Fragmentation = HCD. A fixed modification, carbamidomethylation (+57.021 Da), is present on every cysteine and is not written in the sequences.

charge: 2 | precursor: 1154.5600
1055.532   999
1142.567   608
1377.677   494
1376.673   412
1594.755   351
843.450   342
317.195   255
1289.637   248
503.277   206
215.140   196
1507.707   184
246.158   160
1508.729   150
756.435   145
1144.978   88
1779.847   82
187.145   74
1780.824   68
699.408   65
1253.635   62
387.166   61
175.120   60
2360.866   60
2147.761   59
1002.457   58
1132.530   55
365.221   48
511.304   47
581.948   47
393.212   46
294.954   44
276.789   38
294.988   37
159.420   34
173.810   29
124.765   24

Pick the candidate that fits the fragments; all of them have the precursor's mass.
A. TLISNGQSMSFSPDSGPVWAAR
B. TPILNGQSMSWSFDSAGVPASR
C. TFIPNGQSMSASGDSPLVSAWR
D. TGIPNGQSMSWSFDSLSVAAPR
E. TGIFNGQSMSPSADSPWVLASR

Answer: A
Counting the matched b and y ions gives 12 for A, 1 for B, 1 for C, 1 for D and 1 for E.

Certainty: near certain, 99%
Peak identities:
* 175.12 = y1
* 246.16 = y2
* 317.20 = y3
* 503.28 = y4
* 843.45 = y8
* 1055.53 = y10
* 1142.57 = y11
* 1289.64 = y12
* 1376.67 = y13
* 1507.71 = y14
* 1594.76 = y15
* 215.14 = b2
* 1002.46 = b10-NH3
* 187.15 = a2
* 387.17 = internal-SNGQ
* 1377.68 = y13+i